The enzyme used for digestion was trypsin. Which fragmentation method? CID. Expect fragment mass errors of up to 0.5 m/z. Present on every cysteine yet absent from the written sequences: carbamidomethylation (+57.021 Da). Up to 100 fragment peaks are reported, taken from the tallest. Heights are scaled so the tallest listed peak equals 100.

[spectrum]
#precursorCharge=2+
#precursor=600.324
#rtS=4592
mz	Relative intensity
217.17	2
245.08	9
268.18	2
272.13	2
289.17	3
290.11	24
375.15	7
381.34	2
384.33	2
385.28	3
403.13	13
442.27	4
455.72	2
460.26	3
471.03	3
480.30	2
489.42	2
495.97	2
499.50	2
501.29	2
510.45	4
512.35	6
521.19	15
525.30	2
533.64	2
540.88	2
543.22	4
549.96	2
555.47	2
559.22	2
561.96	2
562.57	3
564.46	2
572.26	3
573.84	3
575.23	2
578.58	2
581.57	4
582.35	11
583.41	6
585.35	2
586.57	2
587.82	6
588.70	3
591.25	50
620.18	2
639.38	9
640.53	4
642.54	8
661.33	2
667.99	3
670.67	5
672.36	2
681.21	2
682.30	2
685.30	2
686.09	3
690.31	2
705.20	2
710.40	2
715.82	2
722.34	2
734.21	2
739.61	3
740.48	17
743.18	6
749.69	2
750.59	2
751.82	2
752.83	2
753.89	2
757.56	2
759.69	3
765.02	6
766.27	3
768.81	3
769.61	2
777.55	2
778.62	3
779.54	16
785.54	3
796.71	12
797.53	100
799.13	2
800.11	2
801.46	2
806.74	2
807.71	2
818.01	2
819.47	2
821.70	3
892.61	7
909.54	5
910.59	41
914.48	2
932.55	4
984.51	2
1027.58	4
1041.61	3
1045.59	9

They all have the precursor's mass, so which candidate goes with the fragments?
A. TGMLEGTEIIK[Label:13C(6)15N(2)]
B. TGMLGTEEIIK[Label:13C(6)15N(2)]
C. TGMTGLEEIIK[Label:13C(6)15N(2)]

Answer: B (TGMLGTEEIIK[Label:13C(6)15N(2)]).

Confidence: 0.99
Fragment ions: 797.53 -> y7; 591.25 -> precursor-H2O 2+; 910.59 -> y8; 290.11 -> b3; 740.48 -> y6; 779.54 -> y7-H2O; 521.19 -> y9 2+; 403.13 -> b4; 639.38 -> y5; 1045.59 -> b10; 892.61 -> y8-H2O; 442.27 -> b5-H2O; 543.22 -> b6-H2O; 1027.58 -> b10-H2O; 510.45 -> y4; 640.53 -> y5 M+1; 932.55 -> b9; 460.26 -> b5; 1041.61 -> y9; 385.28 -> b4-H2O; 914.48 -> b9-H2O; 272.13 -> b3-H2O; 801.46 -> b8-H2O; 690.31 -> b7; 268.18 -> y2; 672.36 -> b7-H2O